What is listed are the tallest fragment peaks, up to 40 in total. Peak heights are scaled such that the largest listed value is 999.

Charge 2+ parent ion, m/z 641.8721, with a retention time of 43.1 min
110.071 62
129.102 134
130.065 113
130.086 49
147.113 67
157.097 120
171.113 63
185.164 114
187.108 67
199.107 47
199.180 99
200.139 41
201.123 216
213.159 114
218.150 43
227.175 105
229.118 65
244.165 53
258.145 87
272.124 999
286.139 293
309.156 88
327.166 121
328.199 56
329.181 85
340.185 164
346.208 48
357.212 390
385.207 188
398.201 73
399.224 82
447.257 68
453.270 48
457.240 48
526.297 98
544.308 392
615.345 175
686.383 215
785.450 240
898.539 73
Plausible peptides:
1) VGDIIVAAPTQAK [0.99]
Elemental formula: C57H99N15O18 | Monoisotopic mass: 1281.7293 Da | Explained intensity: 89% | Backbone bonds with an ion: 11 of 12 | Protein's organism: Priestia megaterium
Assigned peaks: {"129.10": "a2", "130.09": "y1-NH3", "147.11": "y1", "157.10": "b2", "171.11": "int. VA", "185.16": "int. IV-CO", "199.11": "int. PT", "199.18": "int. II-CO", "200.14": "y2-H2O", "201.12": "y2-NH3", "213.16": "int. IV", "218.15": "y2", "227.18": "int. II", "229.12": "int. DI", "272.12": "b3", "286.14": "int. GDI", "309.16": "int. PTQ-H2O", "327.17": "int. PTQ", "328.20": "y3-H2O", "329.18": "y3-NH3", "346.21": "y3", "357.21": "a4", "385.21": "b4", "398.20": "int. APTQ", "399.22": "int. GDII", "447.26": "y4", "526.30": "y5-H2O", "544.31": "y5", "615.35": "y6", "686.38": "y7", "785.45": "y8", "898.54": "y9"}

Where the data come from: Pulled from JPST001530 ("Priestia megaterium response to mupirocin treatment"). Species sampled: Priestia megaterium NBRC 15308 = ATCC 14581. Sample conditions: strain: NBRC 15308 (ATCC 14581). Proteins were digested with trypsin. Measurements were performed with Q Exactive as the instrument.